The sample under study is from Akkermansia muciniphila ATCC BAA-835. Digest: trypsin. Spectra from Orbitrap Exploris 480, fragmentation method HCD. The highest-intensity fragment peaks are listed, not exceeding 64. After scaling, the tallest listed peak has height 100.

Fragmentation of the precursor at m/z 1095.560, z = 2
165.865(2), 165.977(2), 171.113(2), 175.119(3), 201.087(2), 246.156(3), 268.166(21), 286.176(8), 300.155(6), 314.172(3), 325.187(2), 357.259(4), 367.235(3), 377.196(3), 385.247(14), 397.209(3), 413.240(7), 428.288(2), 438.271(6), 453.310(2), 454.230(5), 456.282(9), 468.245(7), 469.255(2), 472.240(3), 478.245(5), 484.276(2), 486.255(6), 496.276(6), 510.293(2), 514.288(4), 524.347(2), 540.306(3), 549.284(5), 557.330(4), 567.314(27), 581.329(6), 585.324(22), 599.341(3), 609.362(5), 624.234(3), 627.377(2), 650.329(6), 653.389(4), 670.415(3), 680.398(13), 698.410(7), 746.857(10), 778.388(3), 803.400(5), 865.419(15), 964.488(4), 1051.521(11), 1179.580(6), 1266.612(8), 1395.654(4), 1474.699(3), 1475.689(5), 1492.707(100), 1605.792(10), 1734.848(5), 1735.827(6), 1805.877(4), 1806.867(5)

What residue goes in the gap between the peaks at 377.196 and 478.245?
They sit 101.049 apart, and that matches threonine (T) (residue mass 101.048).

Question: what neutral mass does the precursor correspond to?
The value is 2189.105 Da, the product of (m/z − 1.00728) and 2.

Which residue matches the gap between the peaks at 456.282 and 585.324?
That is a gap of 129.042, so it matches glutamate (E) (residue mass 129.043).

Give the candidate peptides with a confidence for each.
ATIVAELPESQSVSQTATMAR
Confidence in the match: confident, 99%
Other candidates: none

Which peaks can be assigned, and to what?
175.12 y1, 246.16 y2, 377.20 y3, 478.25 y4, 549.28 y5, 650.33 y6, 778.39 y7, 865.42 y8, 964.49 y9, 1051.52 y10, 1179.58 y11, 1266.61 y12, 1395.65 y13, 1492.71 y14, 746.86 y14^2+, 1605.79 y15, 803.40 y15^2+, 1734.85 y16, 1805.88 y17, 286.18 b3, 385.25 b4, 456.28 b5, 585.32 b6, 698.41 b7, 1474.70 y14-H2O, 1475.69 y14-NH3, 268.17 b3-H2O, 367.24 b4-H2O, 438.27 b5-H2O, 567.31 b6-H2O, 680.40 b7-H2O, 428.29 a5, 557.33 a6, 670.42 a7, 171.11 internal VA, 201.09 internal AE, 300.16 internal VAE, 314.17 internal AEL, 413.24 internal IVAE, 1806.87 y17 iso1

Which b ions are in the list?
b3, b4, b5, b6 and b7.